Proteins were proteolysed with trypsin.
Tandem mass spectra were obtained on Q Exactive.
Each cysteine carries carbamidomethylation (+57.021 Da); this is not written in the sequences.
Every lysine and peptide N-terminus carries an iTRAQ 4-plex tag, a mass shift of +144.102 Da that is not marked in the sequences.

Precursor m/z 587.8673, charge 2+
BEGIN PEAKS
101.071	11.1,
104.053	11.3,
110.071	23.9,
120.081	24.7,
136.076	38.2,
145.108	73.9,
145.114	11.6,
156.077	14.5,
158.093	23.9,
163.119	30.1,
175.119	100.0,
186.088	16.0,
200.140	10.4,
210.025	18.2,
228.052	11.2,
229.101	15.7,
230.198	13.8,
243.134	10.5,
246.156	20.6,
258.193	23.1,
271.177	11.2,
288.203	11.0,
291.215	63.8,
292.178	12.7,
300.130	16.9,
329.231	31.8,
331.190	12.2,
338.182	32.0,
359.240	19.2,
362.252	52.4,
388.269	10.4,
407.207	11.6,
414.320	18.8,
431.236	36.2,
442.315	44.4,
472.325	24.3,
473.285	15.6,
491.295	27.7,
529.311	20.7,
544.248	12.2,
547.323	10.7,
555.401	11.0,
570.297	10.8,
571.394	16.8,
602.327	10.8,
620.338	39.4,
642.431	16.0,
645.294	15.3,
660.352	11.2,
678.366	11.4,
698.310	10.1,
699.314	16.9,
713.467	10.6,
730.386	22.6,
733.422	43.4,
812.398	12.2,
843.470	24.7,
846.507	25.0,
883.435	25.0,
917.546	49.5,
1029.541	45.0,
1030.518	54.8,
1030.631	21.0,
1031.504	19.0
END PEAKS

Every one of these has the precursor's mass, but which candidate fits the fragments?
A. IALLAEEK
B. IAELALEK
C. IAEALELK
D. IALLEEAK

D: IALLEEAK. Series b and y, matched ions: 9 for A, 6 for B, 7 for C and 11 for D.

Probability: 98%
Peak assignments: tag ion 145.108 | a1 230.198 | b1 258.193 | y1 291.215 | b2 329.231 | y2 362.252 | a3 414.320 | b3 442.315 | y3-H2O 473.285 | y3 491.295 | b4 555.401 | y4-H2O 602.327 | y4 620.338 | y5 733.422 | y6 846.507 | y7 917.546